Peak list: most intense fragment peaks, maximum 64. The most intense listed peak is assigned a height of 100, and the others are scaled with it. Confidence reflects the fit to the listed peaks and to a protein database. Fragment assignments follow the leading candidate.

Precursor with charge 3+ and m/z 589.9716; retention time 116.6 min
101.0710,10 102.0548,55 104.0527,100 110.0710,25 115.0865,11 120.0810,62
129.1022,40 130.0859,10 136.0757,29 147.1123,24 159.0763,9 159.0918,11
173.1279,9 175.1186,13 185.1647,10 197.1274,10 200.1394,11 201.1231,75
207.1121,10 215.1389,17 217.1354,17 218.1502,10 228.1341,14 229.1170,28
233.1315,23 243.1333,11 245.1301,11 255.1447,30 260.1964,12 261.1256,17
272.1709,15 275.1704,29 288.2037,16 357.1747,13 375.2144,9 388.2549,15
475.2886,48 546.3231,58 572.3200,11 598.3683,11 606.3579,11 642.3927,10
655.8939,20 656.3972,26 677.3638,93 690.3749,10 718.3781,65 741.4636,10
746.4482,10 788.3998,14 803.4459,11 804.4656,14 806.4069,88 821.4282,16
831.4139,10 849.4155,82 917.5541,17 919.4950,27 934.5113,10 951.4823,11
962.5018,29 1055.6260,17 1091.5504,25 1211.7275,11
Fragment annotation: 147.11 (y1), 218.15 (y2), 275.17 (y3), 388.25 (y4), 475.29 (y5), 546.32 (y6), 677.36 (y7), 806.41 (y8), 919.50 (y9), 718.38 (b6), 849.42 (b7), 962.50 (b8), 1091.55 (b9), 129.10 (y1-H2O), 130.09 (y1-NH3), 200.14 (y2-H2O), 201.12 (y2-NH3), 788.40 (y8-H2O), 831.41 (b7-H2O), 934.51 (a8), 159.08 (internal-AS), 215.14 (internal-LE-CO), 217.14 (internal-ML-CO), 243.13 (internal-LE), 245.13 (internal-ML), 102.05 (immonium E), 104.05 (immonium M), 120.08 (immonium F)
Candidates, best first:
1) KIAFEEMLEMASLGAK (99%)
Formula: C78H130N18O24S2; Calculated mass: 1766.8947 Da; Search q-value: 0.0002

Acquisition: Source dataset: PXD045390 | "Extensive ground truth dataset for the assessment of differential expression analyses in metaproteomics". The digesting enzyme was trypsin. Instrument used: Orbitrap Exploris 480. Fragmentation used: HCD.